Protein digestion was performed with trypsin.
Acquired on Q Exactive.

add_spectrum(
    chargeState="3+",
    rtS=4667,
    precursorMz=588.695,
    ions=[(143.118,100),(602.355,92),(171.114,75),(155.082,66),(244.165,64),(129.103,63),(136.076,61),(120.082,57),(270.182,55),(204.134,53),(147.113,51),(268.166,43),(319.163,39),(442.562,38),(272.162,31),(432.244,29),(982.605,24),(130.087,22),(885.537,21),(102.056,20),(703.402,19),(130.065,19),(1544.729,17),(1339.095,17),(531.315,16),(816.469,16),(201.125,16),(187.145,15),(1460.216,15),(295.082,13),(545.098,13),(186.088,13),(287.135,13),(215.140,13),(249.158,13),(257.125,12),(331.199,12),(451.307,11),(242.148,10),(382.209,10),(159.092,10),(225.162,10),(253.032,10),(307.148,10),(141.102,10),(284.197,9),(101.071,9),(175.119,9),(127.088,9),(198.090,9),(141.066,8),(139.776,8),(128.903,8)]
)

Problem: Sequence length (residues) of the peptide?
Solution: Peptide length = 19 residues.

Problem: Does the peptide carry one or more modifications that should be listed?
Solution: No reportable modification.

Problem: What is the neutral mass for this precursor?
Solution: That works out to 1763.063 Da: (m/z − 1.00728) × 3.

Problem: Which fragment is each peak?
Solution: 147.113 [y1], 244.165 [y2], 331.199 [y3], 531.315 [y5], 602.355 [y6], 885.537 [y9], 982.605 [y10], 171.114 [b2], 270.182 [b3], 129.103 [y1-H2O], 130.087 [y1-NH3], 143.118 [a2], 242.148 [internal AGI], 268.166 [internal GIP], 272.162 [internal IGT], 284.197 [internal GLL], 287.135 [internal GTAG]

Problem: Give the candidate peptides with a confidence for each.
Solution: AVVIGTAGIPGLLASLSPK 0.99

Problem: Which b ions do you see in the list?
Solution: b2 and b3.

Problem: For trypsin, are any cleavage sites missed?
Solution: No, none.